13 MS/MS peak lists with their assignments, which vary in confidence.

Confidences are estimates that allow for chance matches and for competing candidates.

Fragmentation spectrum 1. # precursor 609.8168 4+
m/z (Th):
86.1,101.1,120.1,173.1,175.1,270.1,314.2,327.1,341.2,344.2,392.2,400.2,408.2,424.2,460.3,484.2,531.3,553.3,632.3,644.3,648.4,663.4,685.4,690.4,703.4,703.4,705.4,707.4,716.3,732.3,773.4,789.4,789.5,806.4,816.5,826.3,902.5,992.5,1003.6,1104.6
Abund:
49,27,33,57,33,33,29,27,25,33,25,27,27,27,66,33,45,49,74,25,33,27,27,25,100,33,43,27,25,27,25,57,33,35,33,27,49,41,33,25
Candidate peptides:
* SLQADTTNTDTALTTLEEALAEK | 90%
Annotation: 86.1 imm. L/I, 101.1 b2++, 173.1 a2+, 400.2 b4+, 460.3 y4+, 531.3 y5+, 789.4 y7+, 902.5 y8+, 1003.6 y9+, 1104.6 y10+

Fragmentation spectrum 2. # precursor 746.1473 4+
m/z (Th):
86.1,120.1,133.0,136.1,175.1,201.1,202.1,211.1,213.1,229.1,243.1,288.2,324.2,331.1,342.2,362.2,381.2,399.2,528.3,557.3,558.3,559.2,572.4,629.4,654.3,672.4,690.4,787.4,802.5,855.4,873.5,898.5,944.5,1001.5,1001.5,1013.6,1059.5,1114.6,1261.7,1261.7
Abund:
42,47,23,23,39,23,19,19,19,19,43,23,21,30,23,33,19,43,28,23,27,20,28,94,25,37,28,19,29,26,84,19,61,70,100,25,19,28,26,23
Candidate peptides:
* EVIFNSLLC(+57.02)PSVDFVFLGAEDGGQVLR | 90%
Annotation: 86.1 imm. L/I, 120.1 imm. F, 175.1 y1+, 201.1 a2+, 211.1 b2-H2O+, 229.1 b2+, 288.2 y2+, 324.2 b3-H2O+, 342.2 b3+, 572.4 y5+, 629.4 y6+, 690.4 b6+, 802.5 b14-H2O++, 855.4 y8-H2O+, 873.5 y8+, 898.5 b8-H2O+, 944.5 y9+, 1001.5 y10+, 1059.5 b9-NH3+, 1114.6 y11+, 1261.7 y12+

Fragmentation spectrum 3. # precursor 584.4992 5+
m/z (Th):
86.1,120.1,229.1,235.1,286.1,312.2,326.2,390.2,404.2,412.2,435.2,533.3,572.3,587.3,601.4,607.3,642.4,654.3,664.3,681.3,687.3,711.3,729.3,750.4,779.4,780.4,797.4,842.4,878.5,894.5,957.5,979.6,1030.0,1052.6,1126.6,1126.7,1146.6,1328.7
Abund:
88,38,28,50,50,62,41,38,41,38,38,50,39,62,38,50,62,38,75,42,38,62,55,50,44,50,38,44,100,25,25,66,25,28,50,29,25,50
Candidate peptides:
* TGLDSPTGIDFSDITANSFTVHWIAPR | 90%
Annotation: 86.1 imm. L/I, 120.1 imm. F, 390.2 y6++, 607.3 y10++, 642.4 y5+, 664.3 y11++, 711.3 b8-H2O+, 729.3 b8+, 750.4 y13++, 779.4 y6+, 842.4 b9+, 878.5 y7+, 957.5 b10+, 979.6 y8+, 1030.0 y18-H2O++, 1126.6 y9+

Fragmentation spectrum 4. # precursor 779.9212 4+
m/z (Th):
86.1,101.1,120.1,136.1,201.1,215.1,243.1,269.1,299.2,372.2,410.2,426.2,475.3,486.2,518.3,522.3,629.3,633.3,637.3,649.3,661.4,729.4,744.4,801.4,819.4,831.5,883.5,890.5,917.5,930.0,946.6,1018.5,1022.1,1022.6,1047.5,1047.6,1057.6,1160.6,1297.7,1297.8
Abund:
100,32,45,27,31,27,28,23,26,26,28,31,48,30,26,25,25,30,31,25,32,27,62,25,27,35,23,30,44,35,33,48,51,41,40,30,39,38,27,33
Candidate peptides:
* LEQDVFSALAGQGQIYVHLTDGIWSQIK | 90%
Annotation: 86.1 imm. L/I, 120.1 imm. F, 136.1 imm. Y, 215.1 a2+, 243.1 b2+, 410.2 b7++, 475.3 y4+, 486.2 b4+, 649.3 y11++, 661.4 y5+, 801.4 b7-H2O+, 819.4 b7+, 831.5 y7+, 890.5 b8+, 946.6 y8+, 1022.1 y18++, 1047.5 y9+, 1057.6 y19++, 1160.6 y10+, 1297.8 y11+

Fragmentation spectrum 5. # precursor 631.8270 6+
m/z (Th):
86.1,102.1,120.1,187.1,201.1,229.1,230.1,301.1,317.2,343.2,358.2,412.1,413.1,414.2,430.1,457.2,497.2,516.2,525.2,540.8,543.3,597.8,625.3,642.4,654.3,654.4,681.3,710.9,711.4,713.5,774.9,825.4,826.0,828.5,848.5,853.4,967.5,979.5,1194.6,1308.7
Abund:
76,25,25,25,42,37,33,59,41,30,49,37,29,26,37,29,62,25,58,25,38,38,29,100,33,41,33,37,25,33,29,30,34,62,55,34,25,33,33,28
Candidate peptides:
* EGDQIVGATIYFDNLQSGEVTQLLNTMGHHTVGLK | 90%
Annotation: 86.1 imm. L/I, 102.1 a1+, 120.1 imm. F, 187.1 b2+, 317.2 y3+, 412.1 b4-H2O+, 430.1 b4+, 525.2 b5-H2O+, 540.8 y10++, 543.3 b5+, 597.8 y11++, 625.3 b6-NH3+, 642.4 b6+, 654.4 y6+, 681.3 b7-H2O+, 710.9 y13++, 774.9 y14++, 825.4 y15++ or y23-H2O+++, 848.5 y8+, 853.4 b9-H2O+, 967.5 b10-NH3+, 979.5 y9+, 1194.6 y11+

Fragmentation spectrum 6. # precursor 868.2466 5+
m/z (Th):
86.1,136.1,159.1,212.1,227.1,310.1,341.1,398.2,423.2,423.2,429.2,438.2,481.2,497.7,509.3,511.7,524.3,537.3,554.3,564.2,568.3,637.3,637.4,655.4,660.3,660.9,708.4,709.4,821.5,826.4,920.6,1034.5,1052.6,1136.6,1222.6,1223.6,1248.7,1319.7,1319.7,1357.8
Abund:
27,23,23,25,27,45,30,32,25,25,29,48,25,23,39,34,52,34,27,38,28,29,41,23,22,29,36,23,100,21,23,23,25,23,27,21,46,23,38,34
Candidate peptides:
* AQGTLTTPNWPESDYPPGISC(+57.02)SWHIIAPPDQVIALTFEK | 60%
Annotation: 86.1 imm. L/I, 136.1 imm. Y, 159.1 imm. W, 212.1 y3++, 341.1 b4-NH3+, 423.2 y3+, 524.3 y4+, 554.3 b6-H2O+, 637.4 y5+, 655.4 b7-H2O+, 708.4 y6+, 821.5 y7+, 920.6 y8+, 1052.6 b10-H2O+, 1222.6 y32+++, 1357.8 y12+

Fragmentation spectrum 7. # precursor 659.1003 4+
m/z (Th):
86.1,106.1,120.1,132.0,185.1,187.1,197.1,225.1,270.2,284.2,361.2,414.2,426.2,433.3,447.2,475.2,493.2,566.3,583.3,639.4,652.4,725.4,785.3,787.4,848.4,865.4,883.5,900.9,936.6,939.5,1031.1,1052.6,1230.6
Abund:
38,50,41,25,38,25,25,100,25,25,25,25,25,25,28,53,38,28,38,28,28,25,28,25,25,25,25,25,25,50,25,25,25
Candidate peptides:
* SSGQPVTFTDIFGMLIGETLIHNR | 90%
Annotation: 86.1 imm. L/I, 120.1 imm. F, 270.2 y4++, 426.2 y3+, 583.3 y10++, 639.4 b7-H2O+, 652.4 y5+, 787.4 b8-NH3+, 848.4 b16++, 865.4 y7-NH3+ or y15++, 939.5 y8+, 1052.6 y9+, 1230.6 y22++ or b23++

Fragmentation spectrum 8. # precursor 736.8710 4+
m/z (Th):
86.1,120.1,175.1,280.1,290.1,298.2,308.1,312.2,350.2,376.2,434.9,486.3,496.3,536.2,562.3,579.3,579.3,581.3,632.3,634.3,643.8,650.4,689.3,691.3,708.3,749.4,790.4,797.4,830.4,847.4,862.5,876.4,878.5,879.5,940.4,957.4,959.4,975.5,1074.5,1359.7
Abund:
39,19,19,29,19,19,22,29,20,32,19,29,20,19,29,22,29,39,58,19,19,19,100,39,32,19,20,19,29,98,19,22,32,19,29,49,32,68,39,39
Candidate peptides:
* TAC(+57.02)FVEPAPDVVAVLDSVVQGTGPAC(+57.02)ER | 90%
Annotation: 86.1 imm. L/I, 120.1 imm. F, 175.1 y1+, 562.3 b5-NH3+, 579.3 b5+, 632.3 y5+, 643.8 b12++, 689.3 y6+, 708.3 b6+, 790.4 y7+, 830.4 y8-NH3+ or y16++, 847.4 y8+, 876.4 b8+, 957.4 y9-H2O+, 975.5 y9+, 1074.5 y10+

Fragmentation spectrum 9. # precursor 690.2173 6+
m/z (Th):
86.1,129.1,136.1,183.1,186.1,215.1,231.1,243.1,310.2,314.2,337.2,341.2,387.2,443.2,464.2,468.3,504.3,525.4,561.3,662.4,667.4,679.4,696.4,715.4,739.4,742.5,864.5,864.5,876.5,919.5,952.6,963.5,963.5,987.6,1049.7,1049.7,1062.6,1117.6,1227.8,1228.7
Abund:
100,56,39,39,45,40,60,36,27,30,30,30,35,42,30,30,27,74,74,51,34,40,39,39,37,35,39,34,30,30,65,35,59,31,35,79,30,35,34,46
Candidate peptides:
* AKNEPVDRPPVLLIANSQNILATYLSGAQVSTITPTSTR | 90%
Annotation: 86.1 imm. L/I, 136.1 imm. Y, 183.1 b2-NH3+, 314.2 b3+, 443.2 b4+, 464.2 y4+, 504.3 b9++, 561.3 y5+, 662.4 y6+, 715.4 b13++, 864.5 b16++, 876.5 y8+, 963.5 y9+, 1062.6 y10+

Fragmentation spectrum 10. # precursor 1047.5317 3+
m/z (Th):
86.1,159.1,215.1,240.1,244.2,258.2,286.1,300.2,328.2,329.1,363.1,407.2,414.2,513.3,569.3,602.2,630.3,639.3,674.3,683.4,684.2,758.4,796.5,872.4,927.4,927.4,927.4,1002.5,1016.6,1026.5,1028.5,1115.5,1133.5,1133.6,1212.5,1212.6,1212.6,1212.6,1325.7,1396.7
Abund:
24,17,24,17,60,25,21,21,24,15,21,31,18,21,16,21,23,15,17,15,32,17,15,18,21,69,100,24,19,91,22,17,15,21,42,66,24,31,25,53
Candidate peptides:
* TSSVEGLC(+57.02)EGIGAGLVDVAIWVGTC(+57.02)SDYPK | 90%
Annotation: 86.1 imm. L/I, 159.1 imm. W, 244.2 y2+, 258.2 b3-H2O+, 407.2 y3+, 674.3 b7+, 927.4 y8+, 1002.5 b10-H2O+, 1026.5 y9+, 1115.5 b11-H2O+, 1133.6 b11+, 1212.6 y10+, 1325.7 y11+, 1396.7 y12+

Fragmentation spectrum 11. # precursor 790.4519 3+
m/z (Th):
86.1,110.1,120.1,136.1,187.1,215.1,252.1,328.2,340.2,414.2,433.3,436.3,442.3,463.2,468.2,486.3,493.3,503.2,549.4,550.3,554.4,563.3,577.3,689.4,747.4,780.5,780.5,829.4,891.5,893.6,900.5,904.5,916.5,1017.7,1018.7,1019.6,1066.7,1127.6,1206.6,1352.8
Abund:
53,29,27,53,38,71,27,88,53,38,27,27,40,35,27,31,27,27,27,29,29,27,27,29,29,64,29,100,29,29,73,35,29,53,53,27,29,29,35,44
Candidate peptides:
* DVLLLVHNLPQNLAGYIWYK | 90%
Annotation: 86.1 imm. L/I, 110.1 imm. H, 136.1 imm. Y, 187.1 a2+, 215.1 b2+, 328.2 b3+, 554.4 b5+, 829.4 y6+, 900.5 y7+, 904.5 b8+, 1017.7 b9+, 1127.6 y9+, 1352.8 y11+

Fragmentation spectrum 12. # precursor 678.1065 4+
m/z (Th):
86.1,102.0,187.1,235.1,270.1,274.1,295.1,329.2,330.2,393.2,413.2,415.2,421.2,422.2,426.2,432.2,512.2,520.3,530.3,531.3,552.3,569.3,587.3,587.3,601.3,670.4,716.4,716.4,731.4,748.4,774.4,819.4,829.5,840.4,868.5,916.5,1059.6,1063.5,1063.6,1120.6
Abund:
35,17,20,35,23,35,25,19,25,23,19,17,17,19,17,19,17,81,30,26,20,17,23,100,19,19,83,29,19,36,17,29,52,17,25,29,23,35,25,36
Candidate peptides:
* SADFVVEAIGTEVGTLGFSIEGPSQAK | 90%
Annotation: 86.1 imm. L/I, 274.1 b3+, 329.2 y3-NH3+, 393.2 a4+, 415.2 y4-H2O+ or y8++, 421.2 b4+, 512.2 y5-H2O+, 520.3 b5+, 530.3 y5+, 569.3 y6-H2O+, 587.3 y6+, 601.3 b6-H2O+, 716.4 y7+, 748.4 b7+, 819.4 b8+, 829.5 y8+, 916.5 y9+, 1063.5 y10+, 1120.6 y11+

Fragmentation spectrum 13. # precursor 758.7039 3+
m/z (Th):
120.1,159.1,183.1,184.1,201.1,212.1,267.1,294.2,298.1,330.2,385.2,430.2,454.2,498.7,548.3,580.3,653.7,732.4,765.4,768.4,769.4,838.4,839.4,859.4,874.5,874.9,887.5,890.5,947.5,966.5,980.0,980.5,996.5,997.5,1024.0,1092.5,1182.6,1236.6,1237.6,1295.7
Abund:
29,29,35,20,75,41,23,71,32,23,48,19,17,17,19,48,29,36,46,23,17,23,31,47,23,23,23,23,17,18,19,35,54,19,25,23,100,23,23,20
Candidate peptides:
* EVSPNAFFSIWHEFSSDFK | 99%
Annotation: 120.1 imm. F, 159.1 imm. W, 201.1 a2+, 294.2 y2+, 298.1 b3-H2O+, 385.2 a4+, 430.2 y7++, 498.7 y8++, 580.3 b6-H2O+, 653.7 y16+++, 765.4 y12++, 859.4 y7+, 874.5 y14++ or b8-H2O+, 980.0 y16++, 996.5 y8+, 997.5 y8+ isotope, 1092.5 b10+, 1182.6 y9+, 1295.7 y10+

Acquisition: The biological source of the sample is Homo sapiens. Digestion was done with trypsin. MS instrument: TripleTOF 5600. Expect fragment mass errors of up to 0.5 m/z.